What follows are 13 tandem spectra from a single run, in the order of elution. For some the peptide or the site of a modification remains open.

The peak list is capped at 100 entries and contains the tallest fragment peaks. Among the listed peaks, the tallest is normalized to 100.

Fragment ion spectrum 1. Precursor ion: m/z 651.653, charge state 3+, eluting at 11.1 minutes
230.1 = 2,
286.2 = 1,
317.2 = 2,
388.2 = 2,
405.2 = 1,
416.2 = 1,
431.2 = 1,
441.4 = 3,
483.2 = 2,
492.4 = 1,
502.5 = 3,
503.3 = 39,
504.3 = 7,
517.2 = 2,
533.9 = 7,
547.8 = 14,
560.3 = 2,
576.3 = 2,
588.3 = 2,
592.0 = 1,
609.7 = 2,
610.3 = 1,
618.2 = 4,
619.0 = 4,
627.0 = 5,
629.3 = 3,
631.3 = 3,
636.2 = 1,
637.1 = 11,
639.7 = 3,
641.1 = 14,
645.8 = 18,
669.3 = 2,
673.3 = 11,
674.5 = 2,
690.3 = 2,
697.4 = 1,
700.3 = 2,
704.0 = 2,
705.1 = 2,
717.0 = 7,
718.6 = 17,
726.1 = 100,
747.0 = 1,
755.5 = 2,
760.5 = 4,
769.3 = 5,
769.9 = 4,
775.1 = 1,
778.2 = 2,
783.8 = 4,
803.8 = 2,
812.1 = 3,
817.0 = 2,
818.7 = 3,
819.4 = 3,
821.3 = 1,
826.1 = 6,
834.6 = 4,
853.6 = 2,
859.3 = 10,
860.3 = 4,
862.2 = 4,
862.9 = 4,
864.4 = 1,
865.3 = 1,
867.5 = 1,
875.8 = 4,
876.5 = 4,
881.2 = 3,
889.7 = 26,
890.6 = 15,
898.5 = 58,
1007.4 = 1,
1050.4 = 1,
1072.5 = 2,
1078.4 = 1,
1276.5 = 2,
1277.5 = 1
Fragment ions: no ion series assigned
Peptide call: no reliable match

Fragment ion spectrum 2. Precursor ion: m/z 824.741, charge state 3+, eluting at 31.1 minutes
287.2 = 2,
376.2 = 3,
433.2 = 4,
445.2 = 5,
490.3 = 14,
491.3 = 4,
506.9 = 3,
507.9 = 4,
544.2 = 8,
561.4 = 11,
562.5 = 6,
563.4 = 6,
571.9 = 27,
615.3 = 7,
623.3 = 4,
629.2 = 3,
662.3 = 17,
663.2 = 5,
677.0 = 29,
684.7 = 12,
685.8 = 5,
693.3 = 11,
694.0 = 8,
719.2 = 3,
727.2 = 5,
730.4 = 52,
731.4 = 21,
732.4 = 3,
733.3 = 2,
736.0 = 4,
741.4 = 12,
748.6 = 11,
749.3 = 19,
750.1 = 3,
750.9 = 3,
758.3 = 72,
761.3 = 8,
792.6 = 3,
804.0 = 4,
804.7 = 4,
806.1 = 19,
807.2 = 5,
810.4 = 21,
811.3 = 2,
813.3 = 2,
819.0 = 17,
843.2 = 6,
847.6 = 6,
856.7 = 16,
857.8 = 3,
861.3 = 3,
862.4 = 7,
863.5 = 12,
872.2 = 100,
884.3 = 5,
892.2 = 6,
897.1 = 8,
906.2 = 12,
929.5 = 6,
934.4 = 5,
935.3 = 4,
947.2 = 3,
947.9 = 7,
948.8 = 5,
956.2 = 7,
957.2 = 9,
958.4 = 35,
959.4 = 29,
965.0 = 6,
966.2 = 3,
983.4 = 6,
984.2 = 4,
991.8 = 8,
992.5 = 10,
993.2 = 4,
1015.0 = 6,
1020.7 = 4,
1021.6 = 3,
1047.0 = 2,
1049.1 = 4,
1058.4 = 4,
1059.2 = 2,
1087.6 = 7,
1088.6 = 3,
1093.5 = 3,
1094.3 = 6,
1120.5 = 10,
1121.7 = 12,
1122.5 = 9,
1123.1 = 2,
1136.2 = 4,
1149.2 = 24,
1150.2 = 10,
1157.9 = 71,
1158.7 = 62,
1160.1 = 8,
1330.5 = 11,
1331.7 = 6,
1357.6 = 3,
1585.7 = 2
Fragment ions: 872.2 = y14(2+), 758.3 = y12(2+), 730.4 = b6 or b12(2+), 958.4 = b8, 571.9 = y9(2+), 749.3 = y12-NH3(2+) or y12-H2O(2+), 806.1 = b13(2+), 662.3 = y5, 819.0 = precursor-H2O(3+), 856.7 = b14(2+), 490.3 = y3, 906.2 = b15(2+), 693.3 = y11(2+), 561.4 = y4, 1330.5 = b11, 991.8 = b17(2+), 615.3 = b5, 862.4 = y7, 1087.6 = b9, 929.5 = y15(2+), 965.0 = y16(2+), 1331.7 = b11+i, 663.2 = y5+i, 445.2 = b3, 433.2 = y2, 491.3 = y3+i, 1049.1 = b19(2+), 1088.6 = b9+i, 629.2 = y10(2+), 376.2 = y1, 1093.5 = y19(2+), 287.2 = b1
Peptide call: (tmt)-GGTVADLDEQDEETVTAGGK(tmt) with a sodium ion in place of a proton (+21.982 Da) (unlocalised)
Assignment confidence: probable, 90%
Protein: SWI/SNF complex subunit SMARCC1 (SMARCC1, Q92922)

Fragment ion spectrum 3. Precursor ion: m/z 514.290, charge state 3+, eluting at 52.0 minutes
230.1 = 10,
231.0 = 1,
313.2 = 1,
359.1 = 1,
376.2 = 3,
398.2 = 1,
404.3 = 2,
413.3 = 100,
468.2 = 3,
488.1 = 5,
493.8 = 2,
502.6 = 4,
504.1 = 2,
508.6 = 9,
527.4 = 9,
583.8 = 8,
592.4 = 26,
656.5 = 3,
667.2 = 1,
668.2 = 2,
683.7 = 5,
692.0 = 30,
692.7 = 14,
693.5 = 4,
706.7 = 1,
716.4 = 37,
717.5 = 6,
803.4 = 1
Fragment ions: no ion series assigned
Peptide call: not identified

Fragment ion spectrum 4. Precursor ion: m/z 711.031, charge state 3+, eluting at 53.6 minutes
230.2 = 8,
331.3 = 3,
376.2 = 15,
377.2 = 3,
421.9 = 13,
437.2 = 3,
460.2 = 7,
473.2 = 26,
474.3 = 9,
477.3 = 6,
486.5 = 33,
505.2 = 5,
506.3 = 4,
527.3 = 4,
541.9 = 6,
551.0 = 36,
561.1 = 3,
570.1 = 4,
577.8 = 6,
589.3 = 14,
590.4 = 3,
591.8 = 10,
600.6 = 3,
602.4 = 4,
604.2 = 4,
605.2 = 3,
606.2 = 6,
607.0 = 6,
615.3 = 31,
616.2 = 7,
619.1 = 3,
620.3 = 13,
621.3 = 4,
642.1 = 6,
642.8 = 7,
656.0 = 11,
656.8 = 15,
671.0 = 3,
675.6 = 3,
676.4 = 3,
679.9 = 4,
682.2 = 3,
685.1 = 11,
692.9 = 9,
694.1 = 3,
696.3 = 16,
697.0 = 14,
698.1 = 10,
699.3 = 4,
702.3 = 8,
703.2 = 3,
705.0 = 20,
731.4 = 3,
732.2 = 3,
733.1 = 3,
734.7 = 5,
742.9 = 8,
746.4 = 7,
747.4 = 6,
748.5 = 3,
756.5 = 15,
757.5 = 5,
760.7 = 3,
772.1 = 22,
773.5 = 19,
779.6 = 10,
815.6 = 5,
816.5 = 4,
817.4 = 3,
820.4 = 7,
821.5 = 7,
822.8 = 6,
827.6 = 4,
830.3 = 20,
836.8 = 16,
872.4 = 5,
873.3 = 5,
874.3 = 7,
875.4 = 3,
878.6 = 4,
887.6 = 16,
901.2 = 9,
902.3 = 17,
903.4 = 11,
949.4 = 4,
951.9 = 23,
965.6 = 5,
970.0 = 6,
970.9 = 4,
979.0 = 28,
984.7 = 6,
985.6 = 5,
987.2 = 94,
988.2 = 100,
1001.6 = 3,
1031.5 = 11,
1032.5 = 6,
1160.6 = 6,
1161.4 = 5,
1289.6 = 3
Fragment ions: 551.0 = y7(2+), 486.5 = y6(2+), 615.3 = y8(2+), 473.2 = y2, 772.1 = y11(2+), 830.3 = b12(2+), 705.0 = precursor-H2O(3+), 773.5 = b5, 902.3 = b6, 836.8 = y12(2+), 656.8 = b9(2+), 756.5 = b11(2+), 376.2 = y1, 589.3 = b3, 620.3 = y3, 1031.5 = b7, 903.4 = b6+i, 901.2 = y13(2+), 474.3 = y2+i, 702.3 = b4, 820.4 = y5, 460.2 = b2, 1032.5 = b7+i, 1160.6 = b8, 1161.4 = b8+i, 621.3 = y3+i, 679.9 = y9(2+), 602.4 = y3-H2O, 377.2 = y1+i, 331.3 = b1, 590.4 = b3+i, 703.2 = b4+i
Peptide call: (tmt)-TEEIAEEEETVFPK(tmt) with a sodium ion in place of a proton (+21.982 Da); the site is not settled
Assignment confidence: probable, 90%
Protein: Nucleolar RNA helicase 2 (DDX21, Q9NR30)

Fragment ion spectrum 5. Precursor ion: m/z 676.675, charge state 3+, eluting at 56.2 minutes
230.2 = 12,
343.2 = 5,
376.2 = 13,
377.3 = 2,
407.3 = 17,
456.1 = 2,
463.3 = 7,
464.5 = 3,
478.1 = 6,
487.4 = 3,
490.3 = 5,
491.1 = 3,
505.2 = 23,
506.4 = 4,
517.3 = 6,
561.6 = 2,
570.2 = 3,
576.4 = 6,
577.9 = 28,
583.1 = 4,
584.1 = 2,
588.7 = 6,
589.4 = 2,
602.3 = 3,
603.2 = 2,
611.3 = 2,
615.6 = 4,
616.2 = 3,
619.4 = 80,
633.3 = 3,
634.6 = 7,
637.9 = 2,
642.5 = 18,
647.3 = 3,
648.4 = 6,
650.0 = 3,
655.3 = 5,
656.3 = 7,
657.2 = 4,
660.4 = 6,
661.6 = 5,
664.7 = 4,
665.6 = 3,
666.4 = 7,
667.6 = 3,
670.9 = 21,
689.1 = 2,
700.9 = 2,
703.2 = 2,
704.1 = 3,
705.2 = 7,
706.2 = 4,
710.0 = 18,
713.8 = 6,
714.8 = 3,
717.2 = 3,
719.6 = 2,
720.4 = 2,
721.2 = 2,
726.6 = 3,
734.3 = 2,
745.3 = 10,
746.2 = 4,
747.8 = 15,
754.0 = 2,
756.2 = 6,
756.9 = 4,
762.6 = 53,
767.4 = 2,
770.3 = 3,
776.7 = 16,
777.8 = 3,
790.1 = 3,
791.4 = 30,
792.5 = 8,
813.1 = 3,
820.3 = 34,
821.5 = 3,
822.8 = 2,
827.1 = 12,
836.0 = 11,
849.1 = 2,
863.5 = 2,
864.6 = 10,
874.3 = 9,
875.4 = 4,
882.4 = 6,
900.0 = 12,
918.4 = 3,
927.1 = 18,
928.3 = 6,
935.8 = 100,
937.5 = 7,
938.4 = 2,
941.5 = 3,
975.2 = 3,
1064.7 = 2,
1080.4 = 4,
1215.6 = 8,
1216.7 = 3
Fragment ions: no ion series assigned
Peptide call: no confident match

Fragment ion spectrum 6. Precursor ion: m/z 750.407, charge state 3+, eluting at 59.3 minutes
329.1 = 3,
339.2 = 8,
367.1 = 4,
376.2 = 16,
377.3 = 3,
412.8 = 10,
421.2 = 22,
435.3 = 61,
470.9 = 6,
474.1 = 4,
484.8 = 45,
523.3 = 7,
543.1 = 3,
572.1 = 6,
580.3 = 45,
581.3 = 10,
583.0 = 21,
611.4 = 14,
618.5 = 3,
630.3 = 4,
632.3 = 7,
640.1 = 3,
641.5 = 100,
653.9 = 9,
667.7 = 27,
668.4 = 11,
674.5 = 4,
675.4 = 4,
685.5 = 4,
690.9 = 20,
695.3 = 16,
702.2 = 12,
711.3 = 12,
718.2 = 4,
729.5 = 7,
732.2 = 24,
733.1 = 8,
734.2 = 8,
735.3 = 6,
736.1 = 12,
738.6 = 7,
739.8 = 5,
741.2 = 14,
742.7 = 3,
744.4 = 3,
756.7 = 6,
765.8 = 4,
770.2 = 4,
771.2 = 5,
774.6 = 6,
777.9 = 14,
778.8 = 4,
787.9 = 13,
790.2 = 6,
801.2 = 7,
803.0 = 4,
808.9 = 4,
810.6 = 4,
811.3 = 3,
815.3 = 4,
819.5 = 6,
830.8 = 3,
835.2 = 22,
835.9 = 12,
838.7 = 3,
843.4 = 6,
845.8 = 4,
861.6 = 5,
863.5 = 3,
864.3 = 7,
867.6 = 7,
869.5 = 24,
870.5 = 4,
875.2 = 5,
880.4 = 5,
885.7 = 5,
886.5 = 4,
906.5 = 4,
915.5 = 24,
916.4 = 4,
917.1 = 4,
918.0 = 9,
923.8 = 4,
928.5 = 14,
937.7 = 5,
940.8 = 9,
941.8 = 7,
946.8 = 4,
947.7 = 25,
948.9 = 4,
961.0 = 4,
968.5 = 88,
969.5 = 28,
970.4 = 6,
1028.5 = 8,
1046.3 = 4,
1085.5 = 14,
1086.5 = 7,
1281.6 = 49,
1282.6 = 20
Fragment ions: 641.5 = y10(2+), 968.5 = b7, 435.3 = b6(2+), 1281.6 = y10, 484.8 = b7(2+), 580.3 = y3, 969.5 = b7+i, 667.7 = b11(2+), 915.5 = y6, 869.5 = b6, 835.2 = b14(2+), 583.0 = b9(2+), 1282.6 = y10+i, 690.9 = y11(2+), 376.2 = y1, 695.3 = y4, 1085.5 = y8, 611.4 = b10(2+), 777.9 = b13(2+), 928.5 = b16-H2O(2+), 787.9 = y13(2+), 581.3 = y3+i, 1028.5 = y7, 1086.5 = y8+i, 523.3 = y2, 961.0 = y16(2+), 916.4 = y6+i, 675.4 = b4, 870.5 = b6+i, 377.3 = y1+i, 329.1 = b1
Peptide call: (tmt)-VTMNGHVPVGLYGN(deam)GFK(tmt)
Assignment confidence: confident, 98%
Calculated mass: 2248.2080 Da; Protein: MORC family CW-type zinc finger protein 3 (MORC3, Q14149)

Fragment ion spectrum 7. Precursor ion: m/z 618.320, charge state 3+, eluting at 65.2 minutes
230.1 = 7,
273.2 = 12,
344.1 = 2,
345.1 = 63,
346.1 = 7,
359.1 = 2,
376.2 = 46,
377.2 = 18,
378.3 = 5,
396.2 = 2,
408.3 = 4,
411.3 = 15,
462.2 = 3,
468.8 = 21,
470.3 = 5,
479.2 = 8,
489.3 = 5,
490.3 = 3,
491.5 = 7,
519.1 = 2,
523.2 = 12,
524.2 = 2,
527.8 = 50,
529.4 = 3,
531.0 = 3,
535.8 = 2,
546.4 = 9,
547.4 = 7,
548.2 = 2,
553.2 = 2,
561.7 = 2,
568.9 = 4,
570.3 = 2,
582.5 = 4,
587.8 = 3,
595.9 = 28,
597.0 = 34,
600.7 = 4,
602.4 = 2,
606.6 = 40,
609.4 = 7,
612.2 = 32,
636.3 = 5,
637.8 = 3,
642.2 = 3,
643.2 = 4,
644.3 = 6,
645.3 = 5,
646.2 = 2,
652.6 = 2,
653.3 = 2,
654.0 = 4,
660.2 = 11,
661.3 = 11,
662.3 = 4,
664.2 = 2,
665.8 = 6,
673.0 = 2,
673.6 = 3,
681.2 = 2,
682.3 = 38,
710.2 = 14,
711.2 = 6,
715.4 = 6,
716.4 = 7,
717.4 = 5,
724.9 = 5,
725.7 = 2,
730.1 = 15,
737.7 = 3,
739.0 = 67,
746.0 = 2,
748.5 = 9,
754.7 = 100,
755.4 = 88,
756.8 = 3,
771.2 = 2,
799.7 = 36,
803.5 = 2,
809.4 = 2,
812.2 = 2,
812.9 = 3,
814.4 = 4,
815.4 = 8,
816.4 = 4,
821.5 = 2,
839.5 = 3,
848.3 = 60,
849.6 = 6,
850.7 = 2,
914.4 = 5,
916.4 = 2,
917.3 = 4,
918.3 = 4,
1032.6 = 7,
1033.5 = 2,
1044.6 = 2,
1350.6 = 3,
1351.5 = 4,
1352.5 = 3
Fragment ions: no ion series assigned
Peptide call: unassigned

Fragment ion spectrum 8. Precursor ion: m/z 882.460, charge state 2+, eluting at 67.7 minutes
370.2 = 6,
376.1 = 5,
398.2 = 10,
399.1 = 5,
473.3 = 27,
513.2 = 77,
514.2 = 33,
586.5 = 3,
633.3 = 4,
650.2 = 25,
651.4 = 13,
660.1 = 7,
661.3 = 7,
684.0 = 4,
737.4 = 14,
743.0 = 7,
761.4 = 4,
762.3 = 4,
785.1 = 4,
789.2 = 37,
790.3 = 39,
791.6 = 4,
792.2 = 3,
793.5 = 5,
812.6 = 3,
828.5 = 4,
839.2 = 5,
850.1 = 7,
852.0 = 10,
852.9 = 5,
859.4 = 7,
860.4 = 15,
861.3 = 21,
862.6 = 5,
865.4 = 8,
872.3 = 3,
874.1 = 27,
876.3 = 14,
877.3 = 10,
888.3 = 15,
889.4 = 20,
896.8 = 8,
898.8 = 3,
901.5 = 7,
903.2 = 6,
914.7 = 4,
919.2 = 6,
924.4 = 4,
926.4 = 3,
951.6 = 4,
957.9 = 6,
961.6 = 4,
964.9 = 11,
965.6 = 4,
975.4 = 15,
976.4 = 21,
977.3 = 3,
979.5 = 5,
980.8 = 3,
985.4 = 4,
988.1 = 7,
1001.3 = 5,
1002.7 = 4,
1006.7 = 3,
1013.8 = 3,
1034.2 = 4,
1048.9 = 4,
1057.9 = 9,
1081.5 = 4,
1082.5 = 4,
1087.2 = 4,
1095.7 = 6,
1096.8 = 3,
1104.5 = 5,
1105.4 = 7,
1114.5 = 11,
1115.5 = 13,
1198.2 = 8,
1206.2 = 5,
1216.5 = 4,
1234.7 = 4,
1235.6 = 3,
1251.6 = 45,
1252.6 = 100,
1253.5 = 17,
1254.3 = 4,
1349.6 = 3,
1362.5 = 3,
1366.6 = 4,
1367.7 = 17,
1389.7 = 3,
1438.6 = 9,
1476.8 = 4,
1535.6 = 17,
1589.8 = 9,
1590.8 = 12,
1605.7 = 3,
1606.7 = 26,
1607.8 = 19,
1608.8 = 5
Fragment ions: 513.2 = b3, 1251.6 = y10, 789.2 = b5, 514.2 = b3+i, 650.2 = y5, 888.3 = b6, 975.4 = y8, 860.4 = a6, 876.3 = y7, 651.4 = y5+i, 1114.5 = b8, 877.3 = y7+i, 398.2 = b2, 1589.8 = b12, 859.4 = y7-NH3, 370.2 = a2, 1104.5 = y9, 985.4 = b7, 633.3 = y5-NH3, 1366.6 = y11, 1349.6 = y11-NH3, 1362.5 = b10
Peptide call: (tmt)-PADFEVPETFLNR
Assignment confidence: confident, 99%
Calculated mass: 1762.9093 Da; Protein: Nucleolar protein 9 (NOP9, Q86U38)

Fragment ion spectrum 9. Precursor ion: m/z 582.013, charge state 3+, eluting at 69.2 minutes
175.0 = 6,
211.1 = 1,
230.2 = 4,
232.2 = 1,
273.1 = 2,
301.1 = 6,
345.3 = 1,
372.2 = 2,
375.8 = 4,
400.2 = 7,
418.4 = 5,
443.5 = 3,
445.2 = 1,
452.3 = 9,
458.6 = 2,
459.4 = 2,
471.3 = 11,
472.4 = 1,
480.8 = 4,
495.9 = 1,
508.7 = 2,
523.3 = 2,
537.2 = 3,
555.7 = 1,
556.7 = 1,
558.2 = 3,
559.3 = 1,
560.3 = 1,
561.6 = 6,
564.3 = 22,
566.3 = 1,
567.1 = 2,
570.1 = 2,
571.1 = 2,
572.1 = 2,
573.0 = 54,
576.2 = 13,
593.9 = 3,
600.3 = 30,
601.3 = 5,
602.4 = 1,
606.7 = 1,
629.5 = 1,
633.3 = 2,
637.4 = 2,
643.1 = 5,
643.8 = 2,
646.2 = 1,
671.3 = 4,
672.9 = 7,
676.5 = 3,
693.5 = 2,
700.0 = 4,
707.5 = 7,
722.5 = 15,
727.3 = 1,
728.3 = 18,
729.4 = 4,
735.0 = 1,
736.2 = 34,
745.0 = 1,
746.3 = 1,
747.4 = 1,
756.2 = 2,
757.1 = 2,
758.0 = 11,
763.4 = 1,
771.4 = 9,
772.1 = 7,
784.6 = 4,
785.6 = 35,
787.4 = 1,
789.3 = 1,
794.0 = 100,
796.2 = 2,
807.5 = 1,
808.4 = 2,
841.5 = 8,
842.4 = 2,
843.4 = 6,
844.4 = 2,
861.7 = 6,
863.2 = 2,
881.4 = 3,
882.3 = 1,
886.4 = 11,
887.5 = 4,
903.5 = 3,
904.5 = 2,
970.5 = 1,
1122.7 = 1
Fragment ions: no ion series assigned
Peptide call: unidentified

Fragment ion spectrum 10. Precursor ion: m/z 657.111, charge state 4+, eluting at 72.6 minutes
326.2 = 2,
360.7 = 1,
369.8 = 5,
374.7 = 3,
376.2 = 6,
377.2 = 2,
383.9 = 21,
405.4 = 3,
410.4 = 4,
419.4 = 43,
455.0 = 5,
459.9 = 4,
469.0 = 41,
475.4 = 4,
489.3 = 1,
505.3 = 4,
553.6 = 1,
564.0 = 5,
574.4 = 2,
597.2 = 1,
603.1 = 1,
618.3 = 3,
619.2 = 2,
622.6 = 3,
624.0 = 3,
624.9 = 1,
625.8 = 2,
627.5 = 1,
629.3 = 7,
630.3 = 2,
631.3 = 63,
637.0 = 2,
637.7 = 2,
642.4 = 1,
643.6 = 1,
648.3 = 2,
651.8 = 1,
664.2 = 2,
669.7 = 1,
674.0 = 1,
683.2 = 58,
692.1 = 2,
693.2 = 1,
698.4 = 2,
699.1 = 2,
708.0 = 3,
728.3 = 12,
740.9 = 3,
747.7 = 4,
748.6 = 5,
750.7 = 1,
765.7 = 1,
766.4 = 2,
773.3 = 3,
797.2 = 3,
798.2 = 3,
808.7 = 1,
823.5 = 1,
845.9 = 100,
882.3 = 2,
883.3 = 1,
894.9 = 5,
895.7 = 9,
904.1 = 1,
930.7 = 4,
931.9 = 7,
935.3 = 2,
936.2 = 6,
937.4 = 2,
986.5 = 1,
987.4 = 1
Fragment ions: 845.9 = y13(2+), 631.3 = b11(2+), 683.2 = y10(2+), 419.4 = b7(2+), 469.0 = b8(2+), 383.9 = b6(2+), 895.7 = b16-H2O(2+) or b16-NH3(2+), 629.3 = b5, 376.2 = y1, 930.7 = y15(2+), 505.3 = y2, 618.3 = y3, 766.4 = b6, 619.2 = y3+i, 377.2 = y1+i, 630.3 = b5+i
Peptide call: (tmt)-AVGGDHAVPLDPGQLETVLEK(tmt) with a sodium ion in place of a proton (+21.982 Da) (unlocalised)
Assignment confidence: probable, 90%
Protein: Sorting nexin-11 (SNX11, Q9Y5W9)

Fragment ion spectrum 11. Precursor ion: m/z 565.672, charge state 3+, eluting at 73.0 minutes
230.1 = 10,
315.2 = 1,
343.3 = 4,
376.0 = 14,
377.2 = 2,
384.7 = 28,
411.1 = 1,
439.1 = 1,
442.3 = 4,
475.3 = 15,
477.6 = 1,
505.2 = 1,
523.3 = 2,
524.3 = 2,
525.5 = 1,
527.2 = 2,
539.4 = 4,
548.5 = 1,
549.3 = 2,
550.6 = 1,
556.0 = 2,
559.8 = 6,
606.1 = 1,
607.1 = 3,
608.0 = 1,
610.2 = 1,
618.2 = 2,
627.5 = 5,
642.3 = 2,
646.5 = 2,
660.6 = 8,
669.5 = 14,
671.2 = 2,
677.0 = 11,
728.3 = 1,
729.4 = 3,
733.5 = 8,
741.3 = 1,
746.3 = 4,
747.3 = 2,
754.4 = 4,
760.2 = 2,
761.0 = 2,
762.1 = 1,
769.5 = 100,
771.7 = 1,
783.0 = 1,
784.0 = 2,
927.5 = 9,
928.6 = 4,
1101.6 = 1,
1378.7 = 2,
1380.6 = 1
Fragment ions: 475.3 = b7(2+), 376.0 = y1, 677.0 = y10(2+), 660.6 = b10(2+), 559.8 = precursor-H2O(3+), 627.5 = y9(2+), 746.3 = y4, 539.4 = b8(2+), 343.3 = b1, 729.4 = y4-NH3, 527.2 = y7(2+), 377.2 = y1+i, 747.3 = y4+i
Peptide call: (tmt)-LVSIVADQLEK(tmt), carrying a sodium ion in place of a proton (+21.982 Da) at an undetermined site
Assignment confidence: possible, 40%

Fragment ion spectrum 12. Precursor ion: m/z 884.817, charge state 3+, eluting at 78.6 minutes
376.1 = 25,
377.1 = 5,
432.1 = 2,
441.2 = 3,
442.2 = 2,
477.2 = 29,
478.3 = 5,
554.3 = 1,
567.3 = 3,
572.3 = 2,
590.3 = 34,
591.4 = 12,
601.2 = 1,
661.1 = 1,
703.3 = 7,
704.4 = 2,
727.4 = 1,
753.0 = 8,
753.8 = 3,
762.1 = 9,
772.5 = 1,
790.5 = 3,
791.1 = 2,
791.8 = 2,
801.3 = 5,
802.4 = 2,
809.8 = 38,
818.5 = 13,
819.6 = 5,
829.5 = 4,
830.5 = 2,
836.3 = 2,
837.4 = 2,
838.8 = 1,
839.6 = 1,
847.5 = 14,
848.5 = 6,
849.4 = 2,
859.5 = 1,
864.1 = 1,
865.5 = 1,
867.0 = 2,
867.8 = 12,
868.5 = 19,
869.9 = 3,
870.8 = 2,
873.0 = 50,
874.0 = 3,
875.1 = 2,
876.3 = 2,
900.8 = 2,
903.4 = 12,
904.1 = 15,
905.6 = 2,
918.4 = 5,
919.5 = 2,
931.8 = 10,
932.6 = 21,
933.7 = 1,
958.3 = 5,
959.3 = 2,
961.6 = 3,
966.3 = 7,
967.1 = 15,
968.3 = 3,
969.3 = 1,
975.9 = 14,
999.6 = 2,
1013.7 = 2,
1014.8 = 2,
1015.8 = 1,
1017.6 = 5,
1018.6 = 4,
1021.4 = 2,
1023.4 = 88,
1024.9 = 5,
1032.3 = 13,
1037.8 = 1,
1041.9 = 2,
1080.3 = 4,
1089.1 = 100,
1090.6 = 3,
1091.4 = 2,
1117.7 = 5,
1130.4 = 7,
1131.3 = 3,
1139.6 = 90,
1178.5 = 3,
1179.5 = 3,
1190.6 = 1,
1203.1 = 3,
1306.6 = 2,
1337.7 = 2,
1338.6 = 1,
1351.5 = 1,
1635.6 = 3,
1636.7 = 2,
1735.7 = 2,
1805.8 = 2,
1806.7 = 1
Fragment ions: 1089.1 = b18(2+), 1023.4 = b17-H2O(2+), 809.8 = b12-H2O(2+), 590.3 = y3, 477.2 = y2, 376.1 = y1, 847.5 = y6, 975.9 = b16(2+), 1032.3 = b17(2+), 818.5 = b12(2+), 591.4 = y3+i, 867.8 = b13(2+), 903.4 = b14(2+) or y15-H2O(2+), 931.8 = b15(2+), 762.1 = b11(2+), 703.3 = y4, 848.5 = y6+i, 377.1 = y1+i, 1017.6 = y8, 958.3 = b6, 478.3 = y2+i, 918.4 = y7, 1018.6 = y8+i, 790.5 = y5, 1178.5 = b8, 1635.6 = b12, 1636.7 = b12+i, 704.4 = y4+i, 919.5 = y7+i, 572.3 = y3-H2O, 999.6 = y8-H2O, 959.3 = b6+i, 1805.8 = b14, 1806.7 = b14+i
Peptide call: (tmt)-ELEDLEGYQN(deam)TIVAGSLITK(tmt)
Assignment confidence: probable, 95%
Calculated mass: 2651.4311 Da; Protein: Pre-mRNA-processing factor 40 homolog A (PRPF40A, O75400)

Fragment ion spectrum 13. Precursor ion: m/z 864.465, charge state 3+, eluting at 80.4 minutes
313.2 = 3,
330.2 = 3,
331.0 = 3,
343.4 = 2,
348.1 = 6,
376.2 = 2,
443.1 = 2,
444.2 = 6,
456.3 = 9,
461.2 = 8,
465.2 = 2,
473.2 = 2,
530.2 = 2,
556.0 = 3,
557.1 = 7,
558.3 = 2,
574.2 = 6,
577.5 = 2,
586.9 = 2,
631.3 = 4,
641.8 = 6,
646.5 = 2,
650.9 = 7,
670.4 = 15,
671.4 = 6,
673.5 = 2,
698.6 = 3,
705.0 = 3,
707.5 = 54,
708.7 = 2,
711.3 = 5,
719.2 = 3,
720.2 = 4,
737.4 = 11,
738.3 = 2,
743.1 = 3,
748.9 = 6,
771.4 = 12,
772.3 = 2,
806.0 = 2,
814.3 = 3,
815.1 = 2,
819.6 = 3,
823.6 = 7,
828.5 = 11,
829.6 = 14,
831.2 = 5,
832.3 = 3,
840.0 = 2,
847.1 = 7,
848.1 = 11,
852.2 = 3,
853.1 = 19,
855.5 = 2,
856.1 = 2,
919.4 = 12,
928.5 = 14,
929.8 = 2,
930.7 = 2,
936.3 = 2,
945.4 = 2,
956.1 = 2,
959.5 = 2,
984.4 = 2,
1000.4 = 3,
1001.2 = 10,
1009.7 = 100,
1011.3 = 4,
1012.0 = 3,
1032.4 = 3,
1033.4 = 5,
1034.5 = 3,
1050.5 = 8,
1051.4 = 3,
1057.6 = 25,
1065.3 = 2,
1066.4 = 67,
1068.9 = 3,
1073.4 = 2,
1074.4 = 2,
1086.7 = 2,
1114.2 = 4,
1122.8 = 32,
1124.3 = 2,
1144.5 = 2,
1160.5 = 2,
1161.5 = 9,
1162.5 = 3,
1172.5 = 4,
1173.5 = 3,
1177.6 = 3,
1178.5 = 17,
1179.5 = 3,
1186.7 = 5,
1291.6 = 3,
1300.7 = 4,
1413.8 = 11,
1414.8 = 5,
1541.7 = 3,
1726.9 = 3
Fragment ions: 1009.7 = b16(2+), 1066.4 = b17(2+), 707.5 = b11(2+), 1122.8 = b18(2+), 1057.6 = b8, 1178.5 = y10, 670.4 = b4, 928.5 = b15(2+), 771.4 = b5 or b12(2+), 919.4 = y8-NH3, 737.4 = y6, 828.5 = b6 or b13(2+), 1413.8 = b11, 1161.5 = y10-NH3, 456.3 = b2, 461.2 = y4, 1050.5 = y9, 650.9 = b10(2+), 641.8 = b10-H2O(2+), 348.1 = y3, 444.2 = y4-NH3, 671.4 = b4+i, 574.2 = y5, 1414.8 = b11+i, 1186.7 = b19(2+), 1300.7 = b10, 1177.6 = b19-H2O(2+), 1032.4 = y9-H2O, 1179.5 = y10+i, 1291.6 = y11, 1051.4 = y9+i, 330.2 = y3-H2O, 1162.5 = y10-NH3+i, 1726.9 = b14, 738.3 = y6+i
Peptide call: (tmt)-IITITGTQDQIQNAQYLLQNS
Assignment confidence: confident, 99%
Calculated mass: 2590.3805 Da; Protein: Heterogeneous nuclear ribonucleoprotein K (HNRNPK, P61978); Peptide ends: one end was not made by the enzyme

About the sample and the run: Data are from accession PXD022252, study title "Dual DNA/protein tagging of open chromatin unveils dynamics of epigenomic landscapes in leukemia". Biological source: Homo sapiens. Sample details: material: nuclear lysate; extract: streptavidin enrichment of biotin-tagged chromatin proteins. The proteins had been digested by trypsin. Which instrument and fragmentation? LTQ Orbitrap and CID. Fragment m/z values are accurate only to about 0.5.